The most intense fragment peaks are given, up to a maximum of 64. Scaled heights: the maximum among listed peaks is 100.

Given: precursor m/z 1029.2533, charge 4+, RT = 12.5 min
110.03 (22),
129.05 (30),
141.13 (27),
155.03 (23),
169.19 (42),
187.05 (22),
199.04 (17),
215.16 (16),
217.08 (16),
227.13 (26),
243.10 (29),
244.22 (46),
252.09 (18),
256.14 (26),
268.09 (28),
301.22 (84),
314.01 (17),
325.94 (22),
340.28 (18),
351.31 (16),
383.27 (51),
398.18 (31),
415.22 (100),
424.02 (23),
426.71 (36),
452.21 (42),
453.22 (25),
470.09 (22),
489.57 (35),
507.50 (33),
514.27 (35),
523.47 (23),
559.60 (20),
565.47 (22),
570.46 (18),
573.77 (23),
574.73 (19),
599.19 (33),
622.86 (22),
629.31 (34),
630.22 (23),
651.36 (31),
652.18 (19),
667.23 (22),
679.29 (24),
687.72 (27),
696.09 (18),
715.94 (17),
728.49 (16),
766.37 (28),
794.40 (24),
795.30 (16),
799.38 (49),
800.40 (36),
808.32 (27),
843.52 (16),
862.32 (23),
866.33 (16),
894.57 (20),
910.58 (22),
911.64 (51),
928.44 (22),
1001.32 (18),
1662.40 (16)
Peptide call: TDPGTATNHQGLPAVDSEILEM[Oxidation]PPEKADGVVEGIDVNGPK
How sure: likely
Runners-up: TDP[Oxidation]GTATNHQGLPAVDSEILEMPPEKADGVVEGIDVNGPK - unlikely
Fragment ions for the first candidate: y2 at 244.22, y3 at 301.22, y4 at 415.22, y5 at 514.27, y6 at 629.31, y8 at 799.38, y9 at 928.44, b2 at 217.08, b3 at 314.01, y1-H2O at 129.05, y2-NH3 at 227.13, y4-NH3 at 398.18, b2-H2O at 199.04, Imm-H at 110.03

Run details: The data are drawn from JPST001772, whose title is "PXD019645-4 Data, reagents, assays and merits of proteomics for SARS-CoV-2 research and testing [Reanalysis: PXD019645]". Proteolysis: trypsin. Mass spectrometer: Orbitrap Fusion Lumos. Low-resolution MS/MS; allow 0.5 m/z on fragment masses.